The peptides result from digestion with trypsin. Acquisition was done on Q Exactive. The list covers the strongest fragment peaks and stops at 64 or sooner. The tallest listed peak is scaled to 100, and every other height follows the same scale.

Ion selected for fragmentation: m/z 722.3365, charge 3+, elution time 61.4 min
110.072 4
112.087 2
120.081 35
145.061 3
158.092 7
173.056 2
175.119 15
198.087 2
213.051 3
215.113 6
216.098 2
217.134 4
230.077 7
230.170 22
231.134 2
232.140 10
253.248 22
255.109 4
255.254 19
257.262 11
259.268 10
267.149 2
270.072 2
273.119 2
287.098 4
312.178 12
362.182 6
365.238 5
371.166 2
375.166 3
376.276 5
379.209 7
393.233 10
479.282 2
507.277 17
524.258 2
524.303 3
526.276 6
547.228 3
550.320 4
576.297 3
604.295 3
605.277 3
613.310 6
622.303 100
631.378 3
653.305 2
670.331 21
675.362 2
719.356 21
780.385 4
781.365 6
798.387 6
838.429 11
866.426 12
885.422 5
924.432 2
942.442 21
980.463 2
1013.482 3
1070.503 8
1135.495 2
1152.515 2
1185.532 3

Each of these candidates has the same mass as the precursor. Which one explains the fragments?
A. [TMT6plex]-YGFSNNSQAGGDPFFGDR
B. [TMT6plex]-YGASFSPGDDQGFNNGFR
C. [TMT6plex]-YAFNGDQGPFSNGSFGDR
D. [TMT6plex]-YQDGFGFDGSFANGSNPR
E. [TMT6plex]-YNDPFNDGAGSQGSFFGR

E ([TMT6plex]-YNDPFNDGAGSQGSFFGR). b and y ion matches: 3 for A, 3 for B, 2 for C, 2 for D and 19 for E.

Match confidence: firm
Marked peaks: y1 = 175.119, y2 = 232.140, y3 = 379.209, y4 = 526.276, y5 = 613.310, y6 = 670.331, y7 = 798.387, y8 = 885.422, y9 = 942.442, y10 = 1013.482, y11 = 1070.503, y12 = 1185.532, b1 = 393.233, b2 = 507.277, b3 = 622.303, b4 = 719.356, b5 = 866.426, b6 = 980.463, b8 = 1152.515, y1-17 = 158.092, y2-17 = 215.113, y3-17 = 362.182, y6-17 = 653.305, y7-18 = 780.385, y7-17 = 781.365, y9-18 = 924.432, b3-18 = 604.295, b3-17 = 605.277, b8-17 = 1135.495, a1 = 365.238, a2 = 479.282, a5 = 838.429, GS internal = 145.061, DG internal = 173.056, SQ-18 internal = 198.087, SQ internal = 216.098, ND internal = 230.077, GSQ-18 internal = 255.109, GSQ internal = 273.119, NDG internal = 287.098, imm(R-17) = 112.087, imm(F) = 120.081, cleaved tag = 230.170